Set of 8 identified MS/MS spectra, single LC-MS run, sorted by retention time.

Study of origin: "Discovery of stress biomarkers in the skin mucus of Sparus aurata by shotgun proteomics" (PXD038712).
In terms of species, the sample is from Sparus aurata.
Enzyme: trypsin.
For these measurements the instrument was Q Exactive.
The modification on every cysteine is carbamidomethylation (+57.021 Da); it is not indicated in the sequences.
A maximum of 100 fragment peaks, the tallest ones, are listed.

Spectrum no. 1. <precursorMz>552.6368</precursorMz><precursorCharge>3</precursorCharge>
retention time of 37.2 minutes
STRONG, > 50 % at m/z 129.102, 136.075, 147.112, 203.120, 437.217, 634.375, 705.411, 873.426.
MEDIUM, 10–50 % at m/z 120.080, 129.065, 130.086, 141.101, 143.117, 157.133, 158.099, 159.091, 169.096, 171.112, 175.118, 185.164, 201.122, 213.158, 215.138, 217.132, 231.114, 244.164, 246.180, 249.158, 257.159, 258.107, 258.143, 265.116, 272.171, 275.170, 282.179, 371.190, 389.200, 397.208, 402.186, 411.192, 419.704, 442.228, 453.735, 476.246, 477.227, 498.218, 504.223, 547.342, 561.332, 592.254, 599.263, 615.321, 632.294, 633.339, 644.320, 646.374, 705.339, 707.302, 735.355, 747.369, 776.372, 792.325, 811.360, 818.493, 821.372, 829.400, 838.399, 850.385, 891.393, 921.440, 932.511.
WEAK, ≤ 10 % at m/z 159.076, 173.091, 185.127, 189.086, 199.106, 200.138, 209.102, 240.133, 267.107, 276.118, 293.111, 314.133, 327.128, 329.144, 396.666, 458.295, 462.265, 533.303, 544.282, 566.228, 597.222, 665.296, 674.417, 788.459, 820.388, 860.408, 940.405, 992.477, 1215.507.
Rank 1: LKHEDTNLASSTIVK
Match confidence: fairly confident
Intensity explained: 22%
Cleavages seen: 6 of 14
Precursor neutral mass: 1654.889 Da
Peak labels:
147.112  y1
246.180  y2
547.342  y5
634.375  y6
705.411  y7
818.493  y8
838.399  b7
419.704  b7++
476.246  b8++
129.102  y1-H2O
130.086  y1-NH3
820.388  b7-H2O
821.372  b7-NH3
411.192  b7-NH3++

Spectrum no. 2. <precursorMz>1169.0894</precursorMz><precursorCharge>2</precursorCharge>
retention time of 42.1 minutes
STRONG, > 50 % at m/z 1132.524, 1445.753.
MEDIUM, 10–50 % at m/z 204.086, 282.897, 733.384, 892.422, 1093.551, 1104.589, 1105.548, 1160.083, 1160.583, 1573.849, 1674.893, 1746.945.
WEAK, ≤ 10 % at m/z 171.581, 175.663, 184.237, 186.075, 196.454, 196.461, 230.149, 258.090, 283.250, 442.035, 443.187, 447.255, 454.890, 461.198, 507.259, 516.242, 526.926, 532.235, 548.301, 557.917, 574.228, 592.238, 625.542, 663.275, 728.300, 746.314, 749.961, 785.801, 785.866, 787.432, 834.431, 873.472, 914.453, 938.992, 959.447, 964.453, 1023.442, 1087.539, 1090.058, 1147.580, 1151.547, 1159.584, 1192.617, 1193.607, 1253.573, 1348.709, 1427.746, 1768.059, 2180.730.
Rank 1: ASSGSAMATKPGVVSTATGGATGSGVK
Match confidence: confident
Intensity explained: 47%
Cleavages seen: 13 of 26
Precursor neutral mass: 2336.164 Da
Peak labels:
447.255  y5
548.301  y6
733.384  y9
834.431  y10
1093.551  y13
1192.617  y14
1348.709  y16
1445.753  y17
1573.849  y18
787.432  y18++
1674.893  y19
873.472  y20++
938.992  y21++
1090.058  y25++
461.198  b6
592.238  b7
663.275  b8
892.422  b10
1427.746  y17-H2O
443.187  b6-H2O
574.228  b7-H2O
746.314  b9-H2O
1160.083  prec-H2O++
1160.583  prec-NH3++
230.149  int(TK)

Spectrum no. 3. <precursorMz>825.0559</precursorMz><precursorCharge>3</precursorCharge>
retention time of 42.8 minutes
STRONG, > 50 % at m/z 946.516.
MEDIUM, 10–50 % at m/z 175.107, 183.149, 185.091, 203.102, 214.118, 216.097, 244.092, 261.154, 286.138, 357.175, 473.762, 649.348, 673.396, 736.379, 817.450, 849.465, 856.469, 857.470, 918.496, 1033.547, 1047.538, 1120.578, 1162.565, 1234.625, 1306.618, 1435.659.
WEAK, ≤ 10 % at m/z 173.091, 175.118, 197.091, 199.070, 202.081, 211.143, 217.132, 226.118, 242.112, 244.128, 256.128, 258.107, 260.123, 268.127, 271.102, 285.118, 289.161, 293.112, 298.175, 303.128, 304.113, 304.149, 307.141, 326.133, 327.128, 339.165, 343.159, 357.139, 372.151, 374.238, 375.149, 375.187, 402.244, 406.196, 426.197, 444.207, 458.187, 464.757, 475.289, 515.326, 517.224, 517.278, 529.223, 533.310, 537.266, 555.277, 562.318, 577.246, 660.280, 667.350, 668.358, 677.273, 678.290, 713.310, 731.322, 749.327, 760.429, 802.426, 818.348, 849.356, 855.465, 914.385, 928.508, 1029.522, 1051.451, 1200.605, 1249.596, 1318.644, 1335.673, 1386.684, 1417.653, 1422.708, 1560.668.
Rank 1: TTTASDTASNTSTNSSPLSSSTINK
Match confidence: confident
Intensity explained: 58%
Cleavages seen: 19 of 24
Precursor neutral mass: 2472.146 Da
Peak labels:
261.154  y2
374.238  y3
475.289  y4
562.318  y5
649.348  y6
736.379  y7
849.465  y8
946.516  y9
473.762  y9++
1033.547  y10
517.278  y10++
1120.578  y11
1234.625  y12
1335.673  y13
1422.708  y14
203.102  b2
304.149  b3
375.187  b4
577.246  b6
678.290  b7
749.327  b8
1051.451  b11
244.128  y2-NH3
928.508  y9-H2O
464.757  y9-H2O++
1318.644  y13-NH3
185.091  b2-H2O
286.138  b3-H2O
357.175  b4-H2O
444.207  b5-H2O
660.280  b7-H2O
731.322  b8-H2O
818.348  b9-H2O
175.107  a2
173.091  int(TA)
183.149  int(PL-CO)
202.081  int(SN)
211.143  int(PL)
216.097  int(NT)
242.112  int(TAS-H2O)
260.123  int(TAS)
285.118  int(SNT-H2O)
298.175  int(SPL)
303.128  int(SNT)
304.113  int(SDT)
375.149  int(TASD)

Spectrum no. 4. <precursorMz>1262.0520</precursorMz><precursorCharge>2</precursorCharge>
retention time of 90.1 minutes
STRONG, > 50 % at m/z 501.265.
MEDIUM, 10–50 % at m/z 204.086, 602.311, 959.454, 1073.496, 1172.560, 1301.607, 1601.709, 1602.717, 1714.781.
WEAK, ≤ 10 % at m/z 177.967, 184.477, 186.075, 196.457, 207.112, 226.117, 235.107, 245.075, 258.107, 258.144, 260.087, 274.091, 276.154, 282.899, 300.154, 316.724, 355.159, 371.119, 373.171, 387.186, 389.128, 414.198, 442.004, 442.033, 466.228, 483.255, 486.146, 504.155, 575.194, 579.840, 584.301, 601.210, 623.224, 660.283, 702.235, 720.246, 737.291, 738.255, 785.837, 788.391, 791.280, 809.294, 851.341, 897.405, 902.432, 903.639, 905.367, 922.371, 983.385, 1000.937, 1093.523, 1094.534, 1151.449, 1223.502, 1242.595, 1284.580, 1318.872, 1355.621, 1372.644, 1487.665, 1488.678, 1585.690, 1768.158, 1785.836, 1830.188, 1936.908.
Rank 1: AYSGDEDALNDAEVNGNWTPQEK
Match confidence: confident
Intensity explained: 71%
Cleavages seen: 16 of 22
Precursor neutral mass: 2522.089 Da
Peak labels:
276.154  y2
501.265  y4
602.311  y5
788.391  y6
902.432  y7
959.454  y8
1073.496  y9
1172.560  y10
1301.607  y11
1372.644  y12
1487.665  y13
1601.709  y14
1714.781  y15
1785.836  y16
235.107  b2
623.224  b6
738.255  b7
809.294  b8
922.371  b9
1151.449  b11
258.144  y2-H2O
387.186  y3-NH3
483.255  y4-H2O
584.301  y5-H2O
1284.580  y11-NH3
1355.621  y12-NH3
720.246  b7-H2O
791.280  b8-H2O
207.112  a2
226.117  int(PQ)
245.075  int(DE)
258.107  int(QE)
260.087  int(SGD)
300.154  int(DAL)
355.159  int(PQE)
389.128  int(SGDE)
414.198  int(DALN)
1488.678  y13 iso1
1602.717  y14 iso1

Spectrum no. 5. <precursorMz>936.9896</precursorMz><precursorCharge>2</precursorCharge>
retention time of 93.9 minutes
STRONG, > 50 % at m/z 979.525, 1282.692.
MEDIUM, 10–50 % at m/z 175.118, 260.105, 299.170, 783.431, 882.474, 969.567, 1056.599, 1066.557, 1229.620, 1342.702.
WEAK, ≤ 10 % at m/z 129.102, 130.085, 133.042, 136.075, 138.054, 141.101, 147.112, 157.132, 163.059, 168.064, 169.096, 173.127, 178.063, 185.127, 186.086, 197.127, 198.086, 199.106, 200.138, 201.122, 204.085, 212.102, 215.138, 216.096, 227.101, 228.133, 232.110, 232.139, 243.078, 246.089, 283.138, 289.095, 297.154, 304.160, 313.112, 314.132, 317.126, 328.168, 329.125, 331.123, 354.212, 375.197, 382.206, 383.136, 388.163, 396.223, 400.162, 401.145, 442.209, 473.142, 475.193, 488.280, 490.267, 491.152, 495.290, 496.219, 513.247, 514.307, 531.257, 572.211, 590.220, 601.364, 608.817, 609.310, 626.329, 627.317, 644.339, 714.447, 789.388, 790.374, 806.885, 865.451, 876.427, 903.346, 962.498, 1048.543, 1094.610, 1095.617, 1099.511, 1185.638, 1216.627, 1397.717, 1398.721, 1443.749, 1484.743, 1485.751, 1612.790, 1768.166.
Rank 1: LANMTLYSPPPTNLQGR
Match confidence: confident
Intensity explained: 47%
Cleavages seen: 10 of 16
Precursor neutral mass: 1871.965 Da
Peak labels:
175.118  y1
232.139  y2
882.474  y8
979.525  y9
490.267  y9++
1066.557  y10
1229.620  y11
1342.702  y12
1443.749  y13
185.127  b2
299.170  b3
531.257  b5
644.339  b6
865.451  y8-NH3
962.498  y9-NH3
1048.543  y10-H2O
513.247  b5-H2O
626.329  b6-H2O
627.317  b6-NH3
789.388  b7-H2O
790.374  b7-NH3
876.427  b8-H2O
157.132  a2
186.086  int(AN)
197.127  int(TL-H2O)
198.086  int(TN-H2O)
199.106  int(PT)
200.138  int(NL-CO)
215.138  int(TL)
216.096  int(TN)
228.133  int(NL)
246.089  int(NM)
317.126  int(ANM)
136.075  imm(Y)

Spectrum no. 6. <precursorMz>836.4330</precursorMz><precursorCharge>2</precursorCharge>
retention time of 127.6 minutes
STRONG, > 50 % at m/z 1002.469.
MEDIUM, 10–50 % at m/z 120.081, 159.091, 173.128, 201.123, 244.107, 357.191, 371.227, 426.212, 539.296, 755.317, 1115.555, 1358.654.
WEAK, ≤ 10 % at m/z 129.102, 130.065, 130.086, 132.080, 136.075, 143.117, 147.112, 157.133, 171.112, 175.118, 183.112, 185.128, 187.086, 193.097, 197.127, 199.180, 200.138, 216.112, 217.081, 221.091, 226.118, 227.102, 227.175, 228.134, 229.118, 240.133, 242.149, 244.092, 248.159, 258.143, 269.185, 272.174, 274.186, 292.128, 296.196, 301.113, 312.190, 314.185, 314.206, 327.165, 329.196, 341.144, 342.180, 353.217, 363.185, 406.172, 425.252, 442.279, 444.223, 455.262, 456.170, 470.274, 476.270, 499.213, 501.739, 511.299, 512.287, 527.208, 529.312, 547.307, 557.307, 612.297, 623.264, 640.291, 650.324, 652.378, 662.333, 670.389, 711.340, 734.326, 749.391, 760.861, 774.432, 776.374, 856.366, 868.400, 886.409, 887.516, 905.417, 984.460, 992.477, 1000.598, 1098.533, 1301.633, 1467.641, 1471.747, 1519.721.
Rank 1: SIIGWLPENDAIDTK
Match confidence: confident
Intensity explained: 71%
Cleavages seen: 13 of 14
Precursor neutral mass: 1670.851 Da
Peak labels:
147.112  y1
248.159  y2
363.185  y3
476.270  y4
547.307  y5
662.333  y6
776.374  y7
905.417  y8
1002.469  y9
501.739  y9++
1115.555  y10
1301.633  y11
1358.654  y12
1471.747  y13
201.123  b2
314.206  b3
371.227  b4
557.307  b5
670.389  b6
129.102  y1-H2O
130.086  y1-NH3
984.460  y9-H2O
1098.533  y10-NH3
183.112  b2-H2O
296.196  b3-H2O
353.217  b4-H2O
539.296  b5-H2O
652.378  b6-H2O
173.128  a2
529.312  a5
143.117  int(IG-CO)
157.133  int(AI-CO)
171.112  int(IG)
185.128  int(AI)
199.180  int(II-CO)
216.112  int(GW-CO)
217.081  int(DT)
227.102  int(PE)
227.175  int(II)
229.118  int(ID)
244.092  int(EN)
244.107  int(GW)
301.113  int(NDA)
341.144  int(PEN)
357.191  int(IGW)
456.170  int(PEND)
470.274  int(IIGW)
527.208  int(PENDA)
640.291  int(PENDAI)
159.091  imm(W)

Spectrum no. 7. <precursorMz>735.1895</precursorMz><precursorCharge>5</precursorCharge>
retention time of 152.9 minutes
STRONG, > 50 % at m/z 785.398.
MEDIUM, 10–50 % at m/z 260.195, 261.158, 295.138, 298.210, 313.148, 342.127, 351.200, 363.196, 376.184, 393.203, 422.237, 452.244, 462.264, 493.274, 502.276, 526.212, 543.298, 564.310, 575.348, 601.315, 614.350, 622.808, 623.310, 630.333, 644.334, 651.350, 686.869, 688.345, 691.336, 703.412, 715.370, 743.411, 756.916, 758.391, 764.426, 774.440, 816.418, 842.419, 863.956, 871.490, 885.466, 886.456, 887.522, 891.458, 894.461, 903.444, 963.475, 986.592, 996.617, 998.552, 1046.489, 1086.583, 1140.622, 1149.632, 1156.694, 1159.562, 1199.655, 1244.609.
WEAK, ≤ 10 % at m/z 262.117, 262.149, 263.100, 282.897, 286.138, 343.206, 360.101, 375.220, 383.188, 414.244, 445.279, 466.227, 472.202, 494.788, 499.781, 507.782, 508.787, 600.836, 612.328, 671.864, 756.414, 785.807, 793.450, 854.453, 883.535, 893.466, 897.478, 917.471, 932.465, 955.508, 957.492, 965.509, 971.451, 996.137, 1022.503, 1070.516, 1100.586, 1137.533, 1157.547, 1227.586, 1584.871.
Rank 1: LMAHHLISILGDALVTKPLGDTMPTNFPSPEDLK
Match confidence: fairly confident
Intensity explained: 32%
Cleavages seen: 13 of 33
Precursor neutral mass: 3670.911 Da
Peak labels:
260.195  y2
375.220  y3
601.315  y5
688.345  y6
785.398  y7
393.203  y7++
932.465  y8
1244.609  y11
622.808  y11++
452.244  b8++
508.787  b9++
651.350  b12++
686.869  b13++
743.411  b14++
1584.871  b15
1227.586  y11-NH3
885.466  b8-H2O
998.552  b9-H2O
499.781  b9-H2O++
1140.622  b22-NH3++
286.138  int(LGD)
295.138  int(PTN-H2O)
313.148  int(PTN)
342.127  int(PED)
383.188  int(PLGD)
526.212  int(PSPED)
623.310  y11++ iso1

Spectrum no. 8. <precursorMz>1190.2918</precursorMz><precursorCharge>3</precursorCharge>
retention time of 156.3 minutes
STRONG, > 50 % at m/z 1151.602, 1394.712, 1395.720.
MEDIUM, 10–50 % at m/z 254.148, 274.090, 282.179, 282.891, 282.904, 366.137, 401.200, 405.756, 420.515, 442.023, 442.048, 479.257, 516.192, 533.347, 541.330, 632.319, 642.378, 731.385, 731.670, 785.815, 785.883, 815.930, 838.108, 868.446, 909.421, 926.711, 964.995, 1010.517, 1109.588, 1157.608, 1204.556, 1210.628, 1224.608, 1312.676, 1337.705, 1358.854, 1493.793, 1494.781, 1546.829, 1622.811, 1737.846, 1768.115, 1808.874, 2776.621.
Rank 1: KLDALTTGFGFPVGAATLADEVGIDVAAHVAEDLGK
Match confidence: fairly confident
Intensity explained: 57%
Cleavages seen: 16 of 35
Precursor neutral mass: 3567.854 Da
Peak labels:
632.319  y6
731.385  y7
868.446  y8
1010.517  y10
1109.588  y11
1224.608  y12
1337.705  y13
1394.712  y14
1493.793  y15
1622.811  y16
1737.846  y17
1808.874  y18
541.330  b5
642.378  b6
1151.602  b11
1546.829  b16
815.930  b17-NH3++
964.995  b20-H2O++
254.148  int(PVG)
401.200  int(DALT)
1395.720  y14 iso1